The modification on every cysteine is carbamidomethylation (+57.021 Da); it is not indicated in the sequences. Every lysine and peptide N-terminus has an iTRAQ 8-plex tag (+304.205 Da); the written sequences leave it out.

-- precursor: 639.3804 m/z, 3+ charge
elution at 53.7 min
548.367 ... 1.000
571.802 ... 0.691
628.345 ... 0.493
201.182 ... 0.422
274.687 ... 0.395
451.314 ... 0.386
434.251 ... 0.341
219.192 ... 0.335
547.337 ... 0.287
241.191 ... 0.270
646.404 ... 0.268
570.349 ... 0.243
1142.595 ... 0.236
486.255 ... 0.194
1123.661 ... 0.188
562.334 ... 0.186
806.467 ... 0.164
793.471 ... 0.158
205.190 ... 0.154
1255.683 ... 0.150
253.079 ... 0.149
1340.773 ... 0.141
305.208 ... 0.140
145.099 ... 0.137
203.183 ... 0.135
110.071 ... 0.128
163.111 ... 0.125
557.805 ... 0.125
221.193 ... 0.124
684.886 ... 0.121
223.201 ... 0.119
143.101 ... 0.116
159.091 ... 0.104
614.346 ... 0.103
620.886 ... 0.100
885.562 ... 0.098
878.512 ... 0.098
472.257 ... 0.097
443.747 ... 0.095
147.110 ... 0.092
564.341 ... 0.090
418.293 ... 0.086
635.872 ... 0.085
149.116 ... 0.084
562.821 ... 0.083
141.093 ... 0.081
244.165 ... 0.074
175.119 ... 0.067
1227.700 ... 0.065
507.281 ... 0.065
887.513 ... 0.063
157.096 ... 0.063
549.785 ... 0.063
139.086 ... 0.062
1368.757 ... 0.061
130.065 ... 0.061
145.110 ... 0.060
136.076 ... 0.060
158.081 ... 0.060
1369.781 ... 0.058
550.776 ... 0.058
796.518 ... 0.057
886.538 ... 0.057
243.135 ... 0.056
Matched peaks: [(451.314, "y1 +K"), (548.367, "y2 +P"), (274.687, "y2(2+)"), (1123.661, "y7"), (562.334, "y7(2+)"), (635.872, "y8(2+) +F"), (1369.781, "y9 +V"), (434.251, "b1 +E"), (547.337, "b2 +I"), (646.404, "b3 +V"), (793.471, "b4 +F"), (1142.595, "b7 +PTE[+21.9819]"), (1255.683, "b8 +L"), (1368.757, "b9 +I"), (1340.773, "a9"), (305.208, "intact tag")]
Possible identities: {"EIVFPTELIPK with a sodium ion in place of a proton (+21.982 Da) (unlocalised)": 0.90}
Protein's organism: Penaeus vannamei

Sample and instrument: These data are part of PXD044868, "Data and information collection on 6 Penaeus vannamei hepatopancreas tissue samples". The sample derives from Penaeus vannamei. Sample conditions: material: hepatopancreas; treatment: white spot syndrome virus infection; time: 12 h post infection. Digestion was done with trypsin. Tandem mass spectra were obtained on Q Exactive HF.